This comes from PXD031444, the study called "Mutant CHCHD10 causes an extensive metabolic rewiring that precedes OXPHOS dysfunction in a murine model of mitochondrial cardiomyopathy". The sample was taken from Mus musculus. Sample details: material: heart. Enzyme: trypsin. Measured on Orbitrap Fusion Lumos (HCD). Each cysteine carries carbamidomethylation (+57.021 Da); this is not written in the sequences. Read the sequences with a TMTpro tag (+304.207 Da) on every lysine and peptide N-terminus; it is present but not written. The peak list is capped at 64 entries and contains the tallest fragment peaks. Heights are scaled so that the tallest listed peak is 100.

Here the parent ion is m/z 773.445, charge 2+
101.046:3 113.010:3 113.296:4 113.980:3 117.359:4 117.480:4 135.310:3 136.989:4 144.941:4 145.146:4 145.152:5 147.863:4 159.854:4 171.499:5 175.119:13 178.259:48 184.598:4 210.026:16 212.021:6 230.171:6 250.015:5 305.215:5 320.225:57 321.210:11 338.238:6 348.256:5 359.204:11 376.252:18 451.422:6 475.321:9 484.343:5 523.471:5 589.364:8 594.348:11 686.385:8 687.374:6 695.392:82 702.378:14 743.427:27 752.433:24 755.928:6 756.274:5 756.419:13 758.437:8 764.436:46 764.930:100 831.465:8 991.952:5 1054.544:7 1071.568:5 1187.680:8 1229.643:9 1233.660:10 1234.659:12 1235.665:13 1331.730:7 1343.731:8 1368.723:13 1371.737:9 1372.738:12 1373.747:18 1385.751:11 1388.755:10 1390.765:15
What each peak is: {"175.119": "y1", "359.204": "y3", "1071.568": "y10", "376.252": "b1", "475.321": "b2", "589.364": "b3", "831.465": "b6", "1187.680": "b9", "594.348": "b9++", "686.385": "b11++", "1054.544": "y10-NH3", "348.256": "a1", "764.436": "p-H2O++", "764.930": "p-NH3++", "305.215": "tag ion"}
Top candidate: AVNNAGISRPSR (prob. 0.98)
Formula: C58[13C]7H113N21[15N]2O20 | Explained intensity: 32% | Cleavages seen: 6 of 11 | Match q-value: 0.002 | From protein: Myomesin 2 (Myom2, Q14BI5) | Position in protein: 459-470